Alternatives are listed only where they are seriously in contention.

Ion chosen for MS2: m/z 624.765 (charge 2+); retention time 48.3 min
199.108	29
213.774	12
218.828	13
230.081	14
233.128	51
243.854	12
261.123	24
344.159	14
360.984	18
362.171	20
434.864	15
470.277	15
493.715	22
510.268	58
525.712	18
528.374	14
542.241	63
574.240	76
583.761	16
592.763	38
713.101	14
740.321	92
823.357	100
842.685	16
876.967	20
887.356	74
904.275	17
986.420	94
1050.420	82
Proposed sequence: TPYM[+15.9949]DDATYR
Certainty: confident
Lower-ranked matches: none
Modified residues: oxidation on M4
Molecular formula: C53H77N13O20S
Intensity explained: 81%
Bond coverage: 5 of 9
Protein match: Outer membrane lipoprotein Blc (CT1096, Q8KDF4)
Position in protein: 130-139
Observed mass: 1247.515 Da
Assigned peaks: 199.108: b2 | 233.128: PY-CO internal | 261.123: PY internal | 344.159: b3-H2O | 362.171: b3 | 493.715: y8-CH4SO++ | 510.268: y4 | 525.712: y8++ | 542.241: y9-CH4SO++ | 574.240: y9++ | 592.763: precursor-CH4SO++ | 740.321: y6 | 823.357: y7-CH4SO | 887.356: y7 | 986.420: y8-CH4SO | 1050.420: y8

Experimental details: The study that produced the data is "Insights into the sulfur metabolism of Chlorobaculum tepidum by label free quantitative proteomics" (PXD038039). The origin of the sample is Chlorobaculum tepidum TLS. The sample: material: whole cell lysate; time: 40 hours post incubation. Peptides were generated by digestion with trypsin. Peptide fragmentation: HCD.